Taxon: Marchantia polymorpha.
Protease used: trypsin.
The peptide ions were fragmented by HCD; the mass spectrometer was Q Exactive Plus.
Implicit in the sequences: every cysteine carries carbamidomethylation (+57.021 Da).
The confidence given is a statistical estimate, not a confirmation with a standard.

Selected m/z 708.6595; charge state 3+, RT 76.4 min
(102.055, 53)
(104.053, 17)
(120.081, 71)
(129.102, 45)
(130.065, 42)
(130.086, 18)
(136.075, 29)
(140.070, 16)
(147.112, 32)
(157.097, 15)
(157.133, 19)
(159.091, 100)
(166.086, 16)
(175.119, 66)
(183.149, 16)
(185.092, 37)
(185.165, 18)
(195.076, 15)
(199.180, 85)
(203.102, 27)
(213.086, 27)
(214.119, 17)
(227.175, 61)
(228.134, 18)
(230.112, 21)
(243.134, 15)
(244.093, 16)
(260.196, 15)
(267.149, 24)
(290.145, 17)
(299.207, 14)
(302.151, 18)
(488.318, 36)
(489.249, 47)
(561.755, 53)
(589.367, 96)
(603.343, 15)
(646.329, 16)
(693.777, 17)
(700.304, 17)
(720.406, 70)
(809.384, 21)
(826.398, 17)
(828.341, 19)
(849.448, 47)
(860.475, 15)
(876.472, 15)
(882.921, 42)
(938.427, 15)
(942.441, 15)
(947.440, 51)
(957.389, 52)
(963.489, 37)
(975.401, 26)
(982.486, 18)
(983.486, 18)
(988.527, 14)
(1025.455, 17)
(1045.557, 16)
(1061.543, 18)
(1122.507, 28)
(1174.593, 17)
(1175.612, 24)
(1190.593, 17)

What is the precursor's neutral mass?
From (m/z − 1.00728) × 3 we get 2122.957 Da.

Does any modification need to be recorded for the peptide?
No, none to report.

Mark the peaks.
175.119 y1 +R; 488.318 y4 +TLV; 589.367 y5 +T; 720.406 y6 +M; 849.448 y7 +E; 963.489 y8 +N; 882.921 y14^2; 947.440 y15^2 +E; 975.401 b8; 938.427 y15-H2O^2; 213.086 b2-H2O; 828.341 b7-H2O; 957.389 b8-H2O; 693.777 b11-H2O^2; 102.055 a1; 203.102 a2; 244.093 int NE; 104.053 M immonium; 159.091 W immonium

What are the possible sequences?
ETESDRQEWNEMTTLVR (prob. 0.99)

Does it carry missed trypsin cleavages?
Yes: after R6 (1 in all).